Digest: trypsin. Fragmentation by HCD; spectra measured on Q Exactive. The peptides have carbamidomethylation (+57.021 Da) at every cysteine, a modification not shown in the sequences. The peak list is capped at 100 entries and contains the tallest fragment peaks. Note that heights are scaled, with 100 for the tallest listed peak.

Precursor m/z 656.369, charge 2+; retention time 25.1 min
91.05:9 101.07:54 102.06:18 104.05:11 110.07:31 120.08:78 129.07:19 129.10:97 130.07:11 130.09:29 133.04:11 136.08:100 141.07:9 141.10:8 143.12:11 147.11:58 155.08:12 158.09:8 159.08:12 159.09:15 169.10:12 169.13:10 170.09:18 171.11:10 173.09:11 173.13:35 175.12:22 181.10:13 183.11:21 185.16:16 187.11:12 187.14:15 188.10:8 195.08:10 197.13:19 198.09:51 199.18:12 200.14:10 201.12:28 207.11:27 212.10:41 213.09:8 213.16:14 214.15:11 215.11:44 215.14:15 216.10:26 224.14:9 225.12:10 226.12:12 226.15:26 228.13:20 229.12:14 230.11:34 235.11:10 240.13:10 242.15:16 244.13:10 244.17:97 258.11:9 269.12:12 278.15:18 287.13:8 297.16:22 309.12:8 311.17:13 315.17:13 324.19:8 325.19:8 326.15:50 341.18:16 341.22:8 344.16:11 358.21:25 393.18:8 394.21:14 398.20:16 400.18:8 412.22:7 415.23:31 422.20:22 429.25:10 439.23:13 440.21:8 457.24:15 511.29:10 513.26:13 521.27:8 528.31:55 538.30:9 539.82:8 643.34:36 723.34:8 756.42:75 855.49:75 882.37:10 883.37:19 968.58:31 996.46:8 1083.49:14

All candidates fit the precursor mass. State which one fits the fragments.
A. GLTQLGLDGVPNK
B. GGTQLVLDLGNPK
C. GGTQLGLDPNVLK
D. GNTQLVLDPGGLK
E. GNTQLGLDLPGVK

Selected: B, GGTQLVLDLGNPK. Matched b and y ion counts: 4 for A, 12 for B, 6 for C, 1 for D and 1 for E.

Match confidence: 0.99
Fragment assignments:
  129.10 y1-H2O
  244.17 y2
  756.42 y7
  855.49 y8
  147.11 y1
  528.31 y5
  101.07 immonium Q
  198.09 b3-H2O
  326.15 b4-H2O
  643.34 y6
  415.23 y4
  968.58 y9
  130.09 y1-NH3
  216.10 b3
  226.15 y2-H2O
  358.21 y3
  398.20 y4-NH3
  341.18 y3-NH3
  457.24 b5
  439.23 b5-H2O
  269.12 int GNP
  344.16 b4
  511.29 y5-NH3
  429.25 a5
  538.30 b6-H2O
  539.82 y10-H2O²⁺
  287.13 int GTQ
  400.18 int DLGN
  440.21 b5-NH3
  341.22 int QLV
  188.10 a3